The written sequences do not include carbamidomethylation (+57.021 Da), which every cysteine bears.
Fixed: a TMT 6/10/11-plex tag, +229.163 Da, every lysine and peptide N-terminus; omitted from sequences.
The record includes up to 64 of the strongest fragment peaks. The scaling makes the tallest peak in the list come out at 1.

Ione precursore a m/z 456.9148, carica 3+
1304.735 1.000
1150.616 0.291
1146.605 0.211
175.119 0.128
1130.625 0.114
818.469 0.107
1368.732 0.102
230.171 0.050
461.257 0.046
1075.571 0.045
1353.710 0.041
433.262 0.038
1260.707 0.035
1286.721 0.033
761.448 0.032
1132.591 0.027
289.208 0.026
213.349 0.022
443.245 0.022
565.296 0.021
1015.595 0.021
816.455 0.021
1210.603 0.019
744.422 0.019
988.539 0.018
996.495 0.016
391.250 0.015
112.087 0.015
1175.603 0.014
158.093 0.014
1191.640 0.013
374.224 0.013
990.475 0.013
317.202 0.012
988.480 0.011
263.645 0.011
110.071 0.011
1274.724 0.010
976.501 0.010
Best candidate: SGSM(ox)GGKDR
Match probability: 90%
Calculated mass: 1367.7233 Da
Mass error: -0.5 ppm
Share of listed intensity explained: 25%
Cleavages seen: 5 of 8
Residues the ladder does not order: G5-D8
Ion assignments: 175.119 (y1), 1130.625 (b8-CH4SO), 1368.732 (p), 230.171 (whole tag), 461.257 (b3), 433.262 (a3), 761.448 (y5), 289.208 (a1), 443.245 (b3-H2O), 1015.595 (b7-CH4SO), 744.422 (y5-NH3), 988.539 (y8-CH4SO), 112.087 (immonium R-NH3), 158.093 (y1-NH3), 374.224 (b2), 317.202 (b1)

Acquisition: The sample was taken from Homo sapiens. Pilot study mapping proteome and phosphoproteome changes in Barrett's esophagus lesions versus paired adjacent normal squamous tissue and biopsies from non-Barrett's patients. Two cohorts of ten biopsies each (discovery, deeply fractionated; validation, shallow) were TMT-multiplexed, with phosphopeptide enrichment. Conditions of this sample: material: esophageal biopsy; multiplexed: Barrett's esophagus, paired adjacent normal and non-Barrett's control biopsies. Proteins were digested with trypsin. Acquired on Q Exactive HF-X. Multiply charged fragments may be listed at their singly charged m/z, since the data were charge-deconvoluted.